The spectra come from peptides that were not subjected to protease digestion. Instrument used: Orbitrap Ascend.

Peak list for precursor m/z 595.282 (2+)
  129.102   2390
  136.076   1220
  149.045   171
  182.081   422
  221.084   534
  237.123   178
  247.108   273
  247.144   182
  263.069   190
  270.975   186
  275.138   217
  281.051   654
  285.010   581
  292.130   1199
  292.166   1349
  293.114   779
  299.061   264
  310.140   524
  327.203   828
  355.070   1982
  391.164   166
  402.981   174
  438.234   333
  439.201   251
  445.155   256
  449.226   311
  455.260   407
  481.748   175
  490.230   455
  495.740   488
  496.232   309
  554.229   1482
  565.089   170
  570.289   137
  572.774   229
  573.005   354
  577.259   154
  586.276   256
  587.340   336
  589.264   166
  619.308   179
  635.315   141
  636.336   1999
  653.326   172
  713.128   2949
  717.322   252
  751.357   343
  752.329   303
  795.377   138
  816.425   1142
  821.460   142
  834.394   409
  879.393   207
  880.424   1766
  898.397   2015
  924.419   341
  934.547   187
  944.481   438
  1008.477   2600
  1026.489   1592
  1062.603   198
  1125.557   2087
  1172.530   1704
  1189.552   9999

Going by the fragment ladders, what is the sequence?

Precursor m/z 595.282, charge 2+, neutral mass 1188.549 Da.

y ladder, read from the C-terminal end, beginning with water plus a proton (19.018):
y1 182.081: +163.063 = Y
y2 310.140: +128.059 = Q
y3 438.234: +128.094 = K
y5 636.336: +198.102 = a gap that could be P + T
y6 751.357: +115.021 = D
y7 898.397: +147.040 = M(+15.99)
y8 1026.489: +128.092 = K
Remaining mass between the last y ion and MH+: 163.07 = Y

The b series is read from the N-terminus and starts from a proton (1.007):
b2 292.166: +291.159 = a gap that could be K + Y
b3 439.201: +147.035 = M(+15.99)
b4 554.229: +115.028 = D
b6 752.329: +198.100 = a gap that could be P + T
b7 880.424: +128.095 = K
b8 1008.477: +128.053 = Q
End of the b ladder to MH+ - H2O: 163.07 = Y

That gives YKM(ox)D{198.100}KQY; these steps do not settle the rest.

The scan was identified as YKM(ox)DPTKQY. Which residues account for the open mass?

198.100 = PT (calculated 198.100)
Peptide mass: 1188.549 Da (calculated).

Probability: 0.99
Fragment matches: y1 = 182.08, y2 = 310.14, y3 = 438.23, y5 = 636.34, y6 = 751.36, y7 = 898.40, y8 = 1026.49, b2 = 292.17, b3 = 439.20, b4 = 554.23, b6 = 752.33, b7 = 880.42, b8 = 1008.48, y2-H2O = 292.13, y2-NH3 = 293.11, y5-NH3 = 619.31, y7-CH4SO = 834.39, b2-NH3 = 275.14, b4-CH4SO = 490.23, b7-CH4SO = 816.43, b8-CH4SO = 944.48, b8-H2O^2 = 495.74, b8-NH3^2 = 496.23, parent-H2O^2 = 586.28, parent = 1189.55, int PTK = 327.20, int KM(ox)D = 391.16, int PTKQ = 455.26, immonium Y = 136.08